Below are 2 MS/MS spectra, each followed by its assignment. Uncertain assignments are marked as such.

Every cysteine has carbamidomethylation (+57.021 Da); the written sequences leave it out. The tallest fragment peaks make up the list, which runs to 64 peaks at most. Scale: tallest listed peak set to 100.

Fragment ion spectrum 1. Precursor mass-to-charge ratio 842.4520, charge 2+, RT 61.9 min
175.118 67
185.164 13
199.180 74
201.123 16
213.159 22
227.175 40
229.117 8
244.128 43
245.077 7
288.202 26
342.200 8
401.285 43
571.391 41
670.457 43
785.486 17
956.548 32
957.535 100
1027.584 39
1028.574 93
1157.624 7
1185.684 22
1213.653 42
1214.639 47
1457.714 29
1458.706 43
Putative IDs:
  LLDQGQ[+0.9840]AGDN[+0.9840]VGILLR	likely
  LLDQ[+0.9840]GQAGDN[+0.9840]VGILLR	long shot
Fragment matches, taking the likeliest candidate: 175.118 = y1+ | 199.180 = a2+ | 201.123 = int(LD-CO) | 227.175 = b2+ | 229.117 = int(LD) | 288.202 = y2+ | 342.200 = b3+ | 401.285 = y3+ | 571.391 = y5+ | 670.457 = y6+ | 785.486 = y7+ | 957.535 = y9+ | 1028.574 = y10+ | 1157.624 = y11+ | 1214.639 = y12+ | 1457.714 = y14+ | 1458.706 = y14+ isotope

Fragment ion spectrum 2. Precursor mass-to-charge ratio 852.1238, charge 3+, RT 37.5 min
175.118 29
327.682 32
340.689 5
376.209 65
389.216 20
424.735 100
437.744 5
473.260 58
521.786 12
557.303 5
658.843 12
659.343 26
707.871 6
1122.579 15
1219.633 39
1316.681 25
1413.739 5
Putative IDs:
  APPPPPPPPPPPPPPPPAAPQPTSEK via the M+2 peak	toss-up
Fragment matches: 389.216 = int(PPPP) | 557.303 = b6+ | 658.843 = y13++ | 659.343 = y13++ isotope | 1122.579 = y11+ | 1219.633 = y12+ | 1316.681 = y13+ | 1413.739 = y14+

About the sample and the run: The digest was prepared with trypsin. Data were collected on Q Exactive HF.